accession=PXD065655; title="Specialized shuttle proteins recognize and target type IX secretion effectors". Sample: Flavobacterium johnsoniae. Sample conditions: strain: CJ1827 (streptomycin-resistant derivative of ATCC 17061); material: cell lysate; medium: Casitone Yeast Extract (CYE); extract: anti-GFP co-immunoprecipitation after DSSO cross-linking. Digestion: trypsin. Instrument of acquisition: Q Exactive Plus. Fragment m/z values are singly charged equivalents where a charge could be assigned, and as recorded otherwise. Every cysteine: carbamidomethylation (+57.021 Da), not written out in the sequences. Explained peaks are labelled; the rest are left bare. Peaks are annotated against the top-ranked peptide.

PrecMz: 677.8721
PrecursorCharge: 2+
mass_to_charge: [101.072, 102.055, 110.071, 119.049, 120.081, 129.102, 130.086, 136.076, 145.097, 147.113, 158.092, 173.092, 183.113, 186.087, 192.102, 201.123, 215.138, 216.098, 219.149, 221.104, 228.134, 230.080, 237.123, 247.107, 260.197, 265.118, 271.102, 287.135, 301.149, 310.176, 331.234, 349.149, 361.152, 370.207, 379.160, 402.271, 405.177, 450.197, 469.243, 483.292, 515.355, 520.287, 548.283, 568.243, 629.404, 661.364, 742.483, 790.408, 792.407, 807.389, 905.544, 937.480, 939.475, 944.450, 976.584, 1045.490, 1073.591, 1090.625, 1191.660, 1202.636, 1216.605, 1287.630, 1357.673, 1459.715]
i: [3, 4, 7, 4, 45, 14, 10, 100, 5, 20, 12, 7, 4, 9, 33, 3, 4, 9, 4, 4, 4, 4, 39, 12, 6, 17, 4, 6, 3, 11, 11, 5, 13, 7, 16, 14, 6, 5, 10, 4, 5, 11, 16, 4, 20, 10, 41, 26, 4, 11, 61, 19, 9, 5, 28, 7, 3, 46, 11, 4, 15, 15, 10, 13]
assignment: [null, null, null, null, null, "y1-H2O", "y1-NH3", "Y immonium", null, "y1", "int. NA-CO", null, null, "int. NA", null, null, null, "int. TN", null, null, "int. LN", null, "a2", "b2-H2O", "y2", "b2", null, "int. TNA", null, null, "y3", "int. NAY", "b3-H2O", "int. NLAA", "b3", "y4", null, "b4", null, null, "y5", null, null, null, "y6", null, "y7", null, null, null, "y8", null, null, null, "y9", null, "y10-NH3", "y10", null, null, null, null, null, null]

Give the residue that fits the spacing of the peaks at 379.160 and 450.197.
Gap 71.037: alanine (A), residue mass 71.037.

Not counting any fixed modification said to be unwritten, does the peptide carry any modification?
No, none.

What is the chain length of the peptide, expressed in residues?
Its length is 12 residues.

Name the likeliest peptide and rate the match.
YTNAYLNLAALK, probability 0.99

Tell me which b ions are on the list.
b2, b3 and b4.

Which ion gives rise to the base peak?
The peak at m/z 136.076 belongs to Y immonium, i.e. the immonium ion of tyrosine.

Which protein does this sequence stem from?
Tetratricopeptide repeat-containing protein (SAMN05444388_105333, A0A1M5PDG3), residues 332 to 343; it is shared, with other genes numbering 1.

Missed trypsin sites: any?
Zero.